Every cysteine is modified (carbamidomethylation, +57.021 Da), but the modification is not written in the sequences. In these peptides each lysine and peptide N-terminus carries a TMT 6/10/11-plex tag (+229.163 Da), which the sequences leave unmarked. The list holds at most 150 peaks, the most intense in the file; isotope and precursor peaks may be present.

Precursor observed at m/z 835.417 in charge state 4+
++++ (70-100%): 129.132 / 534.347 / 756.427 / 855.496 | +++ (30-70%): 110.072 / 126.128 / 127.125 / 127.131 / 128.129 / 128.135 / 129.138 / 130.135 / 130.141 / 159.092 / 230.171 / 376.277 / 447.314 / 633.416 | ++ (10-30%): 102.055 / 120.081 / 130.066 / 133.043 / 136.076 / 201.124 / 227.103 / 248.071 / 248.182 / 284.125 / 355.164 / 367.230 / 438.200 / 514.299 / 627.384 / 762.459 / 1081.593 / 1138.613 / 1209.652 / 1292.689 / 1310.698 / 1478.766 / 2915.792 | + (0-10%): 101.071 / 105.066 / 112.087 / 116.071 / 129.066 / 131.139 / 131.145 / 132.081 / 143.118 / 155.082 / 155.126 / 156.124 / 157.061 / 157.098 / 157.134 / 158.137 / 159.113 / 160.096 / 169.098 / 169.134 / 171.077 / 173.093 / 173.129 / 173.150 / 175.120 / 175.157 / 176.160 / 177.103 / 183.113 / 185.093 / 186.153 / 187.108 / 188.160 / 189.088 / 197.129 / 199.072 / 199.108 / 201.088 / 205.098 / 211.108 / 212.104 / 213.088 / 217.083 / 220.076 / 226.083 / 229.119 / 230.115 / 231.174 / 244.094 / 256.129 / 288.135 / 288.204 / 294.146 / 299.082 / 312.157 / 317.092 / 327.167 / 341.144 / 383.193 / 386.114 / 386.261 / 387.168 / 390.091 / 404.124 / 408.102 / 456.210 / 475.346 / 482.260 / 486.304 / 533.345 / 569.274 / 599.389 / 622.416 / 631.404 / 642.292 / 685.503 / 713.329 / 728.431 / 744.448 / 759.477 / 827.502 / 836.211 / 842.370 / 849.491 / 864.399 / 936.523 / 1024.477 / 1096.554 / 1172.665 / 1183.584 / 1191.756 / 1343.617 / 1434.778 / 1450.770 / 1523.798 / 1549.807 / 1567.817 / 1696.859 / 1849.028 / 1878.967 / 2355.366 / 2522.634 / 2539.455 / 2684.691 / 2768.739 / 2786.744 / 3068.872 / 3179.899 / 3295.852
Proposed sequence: HFIEVPEGATWAEVTVCSCSSEVSAK, 99%
Calculated monoisotopic mass: 3337.6365 Da
Explained intensity: 84%
Cleavages seen: 21 of 25
From protein: Tripeptidyl-peptidase 2 (TPP2, P29144)
Location: 662-687
Organism: Homo sapiens
Observed mass: 3337.639 Da
Stretches of unproven order: P6-E7, W11-A12, V14-V16
Fragment assignments:
101.071: internal GA-28
102.055: immonium E
110.072: immonium H
120.081: immonium F
126.128: tag reporter
127.125: tag reporter
127.131: tag reporter
128.129: tag reporter
128.135: tag reporter
129.066: internal GA
129.132: tag reporter
129.138: tag reporter
130.135: tag reporter
130.141: tag reporter
131.139: tag reporter
131.145: tag reporter
133.043: immonium C(cam)
155.082: internal AT-18
159.092: immonium W
159.113: internal VS-28
160.096: immonium W iso1
169.098: internal VS-18
169.134: internal VP-28
173.093: internal AT
173.129: internal VT-28
183.113: internal VT-18
187.108: internal VS
189.088: internal SE-28
197.129: internal VP
199.072: internal SE-18
199.108: internal PE-28
201.088: internal AE
201.124: internal VT
211.108: internal EV-18
212.104: internal GAT-18
217.083: internal SE
220.076: internal CS-28
227.103: internal PE
229.119: internal EV
230.115: internal GAT
230.171: intact tag
231.174: intact tag iso1
248.071: internal CS
284.125: internal PEG
288.135: internal TW
355.164: internal PEGA
367.230: b1
376.277: y1
383.193: internal VPEG
387.168: internal WAE
390.091: internal CSC-18
408.102: internal CSC
447.314: y2
456.210: internal PEGAT
486.304: a2
514.299: b2
534.347: y3
599.389: a3
627.384: b3
633.416: y4
642.292: internal PEGATW
713.329: y11-17^2
728.431: a4
744.448: y5-18
756.427: b4
762.459: y5
827.502: a5
849.491: y6
855.496: b5
936.523: y7
1081.593: b7
1096.554: y8
1138.613: b8
1183.584: y9
1209.652: b9
1292.689: b10-18
1310.698: b10
1343.617: y10
1478.766: b11-18
1549.807: b12-18
1567.817: b12
1696.859: b13
1878.967: b15-18

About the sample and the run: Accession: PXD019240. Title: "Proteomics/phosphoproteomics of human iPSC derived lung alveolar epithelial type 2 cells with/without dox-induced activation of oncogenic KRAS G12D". The biological source of the sample is Homo sapiens. Conditions of this sample: strain: iPSC line with NKX2-1 GFP and SFTPC tdTomato reporters; material: iPSC-derived alveolar epithelial type 2 cells; genotype: doxycycline-inducible KRAS G12D in AAVS1; extract: whole proteome; tmt mix: doxycycline vs vehicle. The digestion used trypsin. Note that the instrument was Q Exactive HF-X. Multiply charged fragments may be listed at their singly charged m/z, since the data were charge-deconvoluted.